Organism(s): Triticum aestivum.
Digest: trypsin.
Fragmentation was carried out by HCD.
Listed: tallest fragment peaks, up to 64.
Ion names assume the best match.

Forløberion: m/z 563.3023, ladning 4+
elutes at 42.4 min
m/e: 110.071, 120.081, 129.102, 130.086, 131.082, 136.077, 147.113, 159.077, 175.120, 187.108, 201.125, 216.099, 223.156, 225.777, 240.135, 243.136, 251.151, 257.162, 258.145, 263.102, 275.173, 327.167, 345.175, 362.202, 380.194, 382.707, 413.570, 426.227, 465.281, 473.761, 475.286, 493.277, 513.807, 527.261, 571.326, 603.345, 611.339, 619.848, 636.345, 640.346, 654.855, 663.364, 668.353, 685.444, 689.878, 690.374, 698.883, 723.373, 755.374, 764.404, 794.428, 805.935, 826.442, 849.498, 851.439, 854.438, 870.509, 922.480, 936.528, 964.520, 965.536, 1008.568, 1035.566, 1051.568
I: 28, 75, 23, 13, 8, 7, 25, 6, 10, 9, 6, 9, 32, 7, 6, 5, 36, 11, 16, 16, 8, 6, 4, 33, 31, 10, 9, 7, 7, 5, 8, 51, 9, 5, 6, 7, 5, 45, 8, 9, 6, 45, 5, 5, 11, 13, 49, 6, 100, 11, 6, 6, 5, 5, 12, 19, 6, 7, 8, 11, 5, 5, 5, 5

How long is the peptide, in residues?
The peptide has 20 residues.

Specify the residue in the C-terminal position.
The residue is lysine (K).

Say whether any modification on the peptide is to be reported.
Negative.

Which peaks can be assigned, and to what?
147.113 → y1
275.173 → y2
362.202 → y3
475.286 → y4
603.345 → y5
870.509 → y8
513.807 → y9 2+
571.326 → y10 2+
619.848 → y11 2+
413.570 → y11 3+
663.364 → y12 2+
698.883 → y13 2+
805.935 → y15 2+
251.151 → b2
380.194 → b3
493.277 → b4
640.346 → b5
755.374 → b6
854.438 → b7
129.102 → y1-H2O
130.086 → y1-NH3
257.162 → y2-H2O
258.145 → y2-NH3
345.175 → y3-NH3
611.339 → y11-NH3 2+
654.855 → y12-NH3 2+
689.878 → y13-H2O 2+
690.374 → y13-NH3 2+
223.156 → a2
465.281 → a4
826.442 → a7
131.082 → internal-AS-CO
159.077 → internal-AS
201.125 → internal-IS
216.099 → internal-SQ
243.136 → internal-IE
263.102 → internal-FD
636.345 → internal-PDRPAV
110.071 → H immonium
120.081 → F immonium

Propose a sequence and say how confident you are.
HIEIFDVASPDRPAVQISQK [0.99]

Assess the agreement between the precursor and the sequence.
Error -0.1 ppm vs. calculated m/z 563.3024.